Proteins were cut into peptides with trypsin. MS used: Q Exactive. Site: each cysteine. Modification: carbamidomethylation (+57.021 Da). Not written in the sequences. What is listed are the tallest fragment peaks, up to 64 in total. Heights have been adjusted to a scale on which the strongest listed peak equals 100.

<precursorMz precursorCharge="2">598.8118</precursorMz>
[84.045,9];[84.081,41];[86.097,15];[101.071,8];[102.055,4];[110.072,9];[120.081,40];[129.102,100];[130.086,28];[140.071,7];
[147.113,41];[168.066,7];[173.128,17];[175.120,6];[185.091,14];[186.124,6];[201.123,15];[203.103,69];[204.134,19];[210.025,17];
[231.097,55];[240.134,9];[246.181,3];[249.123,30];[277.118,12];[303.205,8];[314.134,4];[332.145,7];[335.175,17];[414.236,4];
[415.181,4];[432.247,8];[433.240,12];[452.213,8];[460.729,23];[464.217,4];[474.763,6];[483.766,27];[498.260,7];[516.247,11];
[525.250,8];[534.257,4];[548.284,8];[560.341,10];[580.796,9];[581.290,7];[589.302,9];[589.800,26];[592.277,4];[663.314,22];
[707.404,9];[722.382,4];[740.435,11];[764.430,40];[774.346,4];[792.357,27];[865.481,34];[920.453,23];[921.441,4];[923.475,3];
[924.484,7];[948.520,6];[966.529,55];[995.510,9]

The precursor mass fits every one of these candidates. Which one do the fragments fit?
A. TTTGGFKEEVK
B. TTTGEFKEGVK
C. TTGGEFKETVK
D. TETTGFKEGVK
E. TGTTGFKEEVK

The answer is D, TETTGFKEGVK.

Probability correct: 0.99
Peak assignments: 84.045 = Imm-E-H2O, 84.081 = Imm-K-NH3, 102.055 = Imm-E, 120.081 = Imm-F, 129.102 = y1-H2O, 130.086 = y1-NH3, 147.113 = y1, 203.103 = a2, 231.097 = b2, 246.181 = y2, 303.205 = y3, 314.134 = b3-H2O, 332.145 = b3, 414.236 = y4-H2O, 415.181 = b4-H2O, 432.247 = y4, 433.240 = y8++, 474.763 = y9-H2O++, 483.766 = y9++, 548.284 = y10++, 560.341 = y5, 589.800 = p-H2O++, 707.404 = y6, 764.430 = y7, 865.481 = y8, 948.520 = y9-H2O, 966.529 = y9